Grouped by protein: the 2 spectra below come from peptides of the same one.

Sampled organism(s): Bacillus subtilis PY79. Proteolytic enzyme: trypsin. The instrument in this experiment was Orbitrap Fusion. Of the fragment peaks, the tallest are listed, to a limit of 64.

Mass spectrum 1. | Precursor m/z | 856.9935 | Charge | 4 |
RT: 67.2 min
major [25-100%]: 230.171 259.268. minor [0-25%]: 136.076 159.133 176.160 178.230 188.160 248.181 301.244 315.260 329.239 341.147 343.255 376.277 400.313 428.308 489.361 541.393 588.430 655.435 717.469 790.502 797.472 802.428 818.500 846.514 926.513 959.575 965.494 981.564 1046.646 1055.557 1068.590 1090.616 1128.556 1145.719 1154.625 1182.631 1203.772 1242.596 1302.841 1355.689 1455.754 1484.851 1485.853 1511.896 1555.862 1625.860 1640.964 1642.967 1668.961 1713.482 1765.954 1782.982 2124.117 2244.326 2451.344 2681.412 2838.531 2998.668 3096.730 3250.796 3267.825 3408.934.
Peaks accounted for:
376.28 → y1 +K(tmt)
489.36 → y2 +I
588.43 → y3 +V
717.47 → y4 +E
846.51 → y5 +E
1203.77 → y6 +K(tmt)
1302.84 → y7 +V
3096.73 → y20
329.24 → b1 +(tmt)-V
428.31 → b2 +V
541.39 → b3 +I
655.44 → b4 +N
818.50 → b5 +Y
981.56 → b6 +Y
1068.59 → b7 +S
1182.63 → b8 +N
1782.98 → b11 +K(tmt)QD
1765.95 → b11-NH3
301.24 → a1
400.31 → a2
790.50 → a5
341.15 → internal QDP
797.47 → internal PNEVK(tmt)
926.51 → internal PNEVK(tmt)E
136.08 → immonium Y
230.17 → whole tag
Proposed peptide: (tmt)-VVINYYSNK(tmt)QDPNEVK(tmt)EEVIK(tmt) (confidence 99%)

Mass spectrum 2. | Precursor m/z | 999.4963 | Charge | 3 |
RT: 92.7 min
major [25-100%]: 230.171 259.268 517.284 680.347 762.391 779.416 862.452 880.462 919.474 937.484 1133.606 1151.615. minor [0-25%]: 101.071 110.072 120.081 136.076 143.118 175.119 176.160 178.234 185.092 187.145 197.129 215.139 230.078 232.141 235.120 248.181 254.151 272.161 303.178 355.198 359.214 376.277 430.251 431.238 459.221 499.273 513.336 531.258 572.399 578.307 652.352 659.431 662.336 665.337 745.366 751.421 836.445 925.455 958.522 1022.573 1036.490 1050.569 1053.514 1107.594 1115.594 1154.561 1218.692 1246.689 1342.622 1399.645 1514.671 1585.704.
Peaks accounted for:
175.12 → y1 +R
232.14 → y2 +G
303.18 → y3 +A
431.24 → y4 +Q
578.31 → y5 +F
665.34 → y6 +S
762.39 → y7 +P
925.46 → y8 +Y
1053.51 → y9 +Q
1154.56 → y10 +T
1342.62 → y12 +GM
1399.65 → y13 +G
1514.67 → y14 +D
1585.70 → y15 +A
359.21 → b1 +(tmt)-E
430.25 → b2 +A
517.28 → b3 +S
680.35 → b4 +Y
779.42 → b5 +V
880.46 → b6 +T
937.48 → b7 +G
1050.57 → b8 +I
1151.62 → b9 +T
745.37 → y7-NH3
1036.49 → y9-NH3
499.27 → b3-H2O
662.34 → b4-H2O
862.45 → b6-H2O
919.47 → b7-H2O
1133.61 → b9-H2O
1246.69 → b10-H2O
652.35 → a4
751.42 → a5
1022.57 → a8
185.09 → internal PS
187.15 → internal IT-CO
197.13 → internal IT-H2O
215.14 → internal IT
230.08 → internal DGG
254.15 → internal TGI-H2O
272.16 → internal TGI
531.26 → internal PSFQA
101.07 → immonium Q
120.08 → immonium F
136.08 → immonium Y
230.17 → whole tag
Proposed peptide: (tmt)-EASYVTGITLFADGGMTQYPSFQAGR (confidence 99%)

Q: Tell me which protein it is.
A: Glucose 1-dehydrogenase (gdh, P12310).

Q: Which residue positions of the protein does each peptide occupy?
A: VVINYYSNKQDPNEVKEEVIK (34-54), EASYVTGITLFADGGMTQYPSFQAGR (235-260).

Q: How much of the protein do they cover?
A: 18% of the sequence (47 out of 261 residues).